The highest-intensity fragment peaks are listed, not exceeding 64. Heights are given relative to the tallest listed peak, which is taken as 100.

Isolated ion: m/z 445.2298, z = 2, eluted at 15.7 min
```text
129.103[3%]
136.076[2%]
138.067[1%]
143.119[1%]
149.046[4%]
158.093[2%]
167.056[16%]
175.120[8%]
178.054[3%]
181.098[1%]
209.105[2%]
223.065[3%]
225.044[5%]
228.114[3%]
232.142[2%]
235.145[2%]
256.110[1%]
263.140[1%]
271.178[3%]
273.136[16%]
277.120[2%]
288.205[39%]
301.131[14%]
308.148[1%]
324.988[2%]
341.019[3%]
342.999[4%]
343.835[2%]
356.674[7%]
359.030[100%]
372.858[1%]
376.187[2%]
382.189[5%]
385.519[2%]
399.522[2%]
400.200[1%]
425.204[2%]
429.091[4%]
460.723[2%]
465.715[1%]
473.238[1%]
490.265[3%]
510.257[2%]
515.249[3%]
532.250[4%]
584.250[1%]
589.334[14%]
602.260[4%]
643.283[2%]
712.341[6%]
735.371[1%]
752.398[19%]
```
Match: HYVSDLR - firm
Modified residues: none | Calculated mass: 888.4454 Da | Precursor mass error: -0.4 ppm | Matched intensity: 40% | Bonds covered: 5 of 6 | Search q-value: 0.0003
Identified fragments: [(288.21, "y2"), (752.40, "y6"), (273.14, "a2"), (589.33, "y5"), (301.13, "b2"), (175.12, "y1"), (382.19, "b3-18"), (602.26, "b5"), (271.18, "y2-17"), (490.27, "y4"), (136.08, "Imm-Y"), (158.09, "y1-17"), (400.20, "b3"), (584.25, "b5-18"), (473.24, "y4-17"), (735.37, "y6-17")]

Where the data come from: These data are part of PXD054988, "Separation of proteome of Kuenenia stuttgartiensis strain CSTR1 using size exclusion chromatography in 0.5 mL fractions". The sample originates from Candidatus Kuenenia stuttgartensis. The sample: run type: fraction series; strain: CSTR1; material: cell extract; extract: size exclusion fraction F3 (0.5 mL); fraction: F3. Protein cleavage by trypsin. The peptide ions were fragmented by HCD; the mass spectrometer was Orbitrap Fusion.